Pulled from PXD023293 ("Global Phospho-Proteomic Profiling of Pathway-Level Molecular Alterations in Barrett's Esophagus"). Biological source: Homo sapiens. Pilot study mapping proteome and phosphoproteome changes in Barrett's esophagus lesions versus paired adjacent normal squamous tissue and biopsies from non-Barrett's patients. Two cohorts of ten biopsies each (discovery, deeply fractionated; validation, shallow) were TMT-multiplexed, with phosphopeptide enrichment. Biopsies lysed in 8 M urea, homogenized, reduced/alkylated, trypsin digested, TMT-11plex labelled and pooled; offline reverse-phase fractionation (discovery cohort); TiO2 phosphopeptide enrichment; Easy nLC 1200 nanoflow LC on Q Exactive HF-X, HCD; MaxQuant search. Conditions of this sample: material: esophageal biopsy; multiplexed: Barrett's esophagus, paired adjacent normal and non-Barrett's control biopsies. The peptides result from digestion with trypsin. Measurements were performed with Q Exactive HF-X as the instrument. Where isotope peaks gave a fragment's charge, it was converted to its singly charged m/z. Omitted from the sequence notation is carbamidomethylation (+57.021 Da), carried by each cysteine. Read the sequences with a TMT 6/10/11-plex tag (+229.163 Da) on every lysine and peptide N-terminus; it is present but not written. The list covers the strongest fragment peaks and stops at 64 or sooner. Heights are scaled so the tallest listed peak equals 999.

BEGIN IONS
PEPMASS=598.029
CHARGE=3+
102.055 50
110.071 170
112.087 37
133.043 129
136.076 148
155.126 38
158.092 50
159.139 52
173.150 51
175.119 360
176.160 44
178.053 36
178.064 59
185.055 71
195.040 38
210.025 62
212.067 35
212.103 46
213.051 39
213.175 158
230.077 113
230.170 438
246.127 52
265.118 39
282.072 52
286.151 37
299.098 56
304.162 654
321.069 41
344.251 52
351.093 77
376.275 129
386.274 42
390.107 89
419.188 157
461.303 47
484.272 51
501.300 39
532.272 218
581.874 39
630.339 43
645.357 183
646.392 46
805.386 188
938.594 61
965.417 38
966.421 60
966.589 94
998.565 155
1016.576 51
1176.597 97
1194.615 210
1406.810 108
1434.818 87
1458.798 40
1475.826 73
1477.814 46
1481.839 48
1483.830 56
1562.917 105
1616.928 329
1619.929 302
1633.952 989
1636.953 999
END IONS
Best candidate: RDEQLGMKK, 90%
Modified residues: only the fixed ones; Formula: C69[13C]12H141N18[15N]3O21S; Monoisotopic mass: 1791.0645 Da; Matched intensity: 13%; Bond coverage: 5 of 8; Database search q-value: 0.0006; Protein match: Involucrin (IVL, P07476); Location: 141-149
Identified fragments:
230.170	tag ion
376.275	y1
1406.810	y8
484.272	b2-NH3
102.055	E immonium
461.303	y4^2
646.392	y7^2
630.339	b3
386.274	b1
581.874	y6^2
501.300	b2
112.087	R-NH3 immonium